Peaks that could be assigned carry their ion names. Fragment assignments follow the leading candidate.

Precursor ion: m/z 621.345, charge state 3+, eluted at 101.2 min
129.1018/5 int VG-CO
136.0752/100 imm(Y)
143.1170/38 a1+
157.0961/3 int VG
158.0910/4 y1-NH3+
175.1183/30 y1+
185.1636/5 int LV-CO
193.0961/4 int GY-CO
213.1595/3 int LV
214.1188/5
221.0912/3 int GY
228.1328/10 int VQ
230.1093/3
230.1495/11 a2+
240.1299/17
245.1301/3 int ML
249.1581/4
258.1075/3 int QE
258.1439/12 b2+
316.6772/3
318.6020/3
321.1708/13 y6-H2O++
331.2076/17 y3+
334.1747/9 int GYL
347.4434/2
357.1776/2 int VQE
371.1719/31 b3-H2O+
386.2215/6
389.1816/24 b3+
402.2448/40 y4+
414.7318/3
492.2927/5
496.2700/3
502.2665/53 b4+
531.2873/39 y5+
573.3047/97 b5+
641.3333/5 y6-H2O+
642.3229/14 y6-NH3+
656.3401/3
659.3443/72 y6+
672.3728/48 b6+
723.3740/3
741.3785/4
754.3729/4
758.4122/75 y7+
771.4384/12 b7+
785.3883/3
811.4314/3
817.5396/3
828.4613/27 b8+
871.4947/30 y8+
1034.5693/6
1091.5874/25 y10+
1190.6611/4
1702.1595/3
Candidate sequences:
#1 (cam)-ISMLAVVGYLVQEAGVR (confidence 75%)
Observed mass: 1861.013 Da

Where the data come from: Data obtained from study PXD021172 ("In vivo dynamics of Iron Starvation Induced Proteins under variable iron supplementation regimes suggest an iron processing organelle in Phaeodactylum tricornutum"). Sample: Phaeodactylum tricornutum. The sample: material: cells. Peptides were generated by digestion with trypsin. Source instrument: Q Exactive Plus.